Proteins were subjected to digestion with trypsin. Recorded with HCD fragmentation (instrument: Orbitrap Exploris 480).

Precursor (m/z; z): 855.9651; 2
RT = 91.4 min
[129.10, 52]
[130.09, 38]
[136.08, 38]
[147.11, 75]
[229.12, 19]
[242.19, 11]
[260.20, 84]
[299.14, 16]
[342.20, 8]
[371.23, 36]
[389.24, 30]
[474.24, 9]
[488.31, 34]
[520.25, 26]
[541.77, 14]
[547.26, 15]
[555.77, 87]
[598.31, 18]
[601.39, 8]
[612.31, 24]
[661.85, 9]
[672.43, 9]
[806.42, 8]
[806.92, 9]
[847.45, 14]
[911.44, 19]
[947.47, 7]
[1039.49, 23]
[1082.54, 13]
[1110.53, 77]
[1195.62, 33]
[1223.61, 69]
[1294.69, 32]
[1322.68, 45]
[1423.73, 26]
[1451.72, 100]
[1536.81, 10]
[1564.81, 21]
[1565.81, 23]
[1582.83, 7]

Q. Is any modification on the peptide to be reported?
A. No, none to report.

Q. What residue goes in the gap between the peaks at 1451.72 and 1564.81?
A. Taking the difference yields 113.09, in agreement with leucine or isoleucine (L/I), residue mass 113.08.

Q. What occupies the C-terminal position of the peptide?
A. K, that is, lysine.

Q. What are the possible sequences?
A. YYNNRTVQAIVELK
Estimated confidence: 0.99

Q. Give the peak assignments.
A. b12 (1451.72), b9(2+) (555.77), y2 (260.20), b9 (1110.53), y1 (147.11), b10 (1223.61), y1-H2O (129.10), b11 (1322.68), Y immonium (136.08), y1-NH3 (130.09), y3-H2O (371.23), y4 (488.31), a10 (1195.62), a11 (1294.69), y3 (389.24), a12 (1423.73), b8(2+) (520.25), b10(2+) (612.31), b8 (1039.49), b13+i (1565.81), b13 (1564.81), b7 (911.44), int. VE (229.12), a2 (299.14), b9-NH3(2+) (547.26), precursor-NH3(2+) (847.45), a9 (1082.54), y2-H2O (242.19), a13 (1536.81), b11(2+) (661.85), y6 (672.43), y5 (601.39), int. IVE (342.20)

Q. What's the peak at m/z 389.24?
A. m/z 389.24 is labelled y3, which refers to the last 3 residues (ELK), charge 1+.

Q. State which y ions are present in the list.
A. y1, y2, y3, y4, y5 and y6.

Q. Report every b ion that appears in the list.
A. b7, b8, b9, b10, b11, b12 and b13.

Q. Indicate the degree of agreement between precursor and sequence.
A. Computed m/z 855.9623, giving +3.3 ppm error.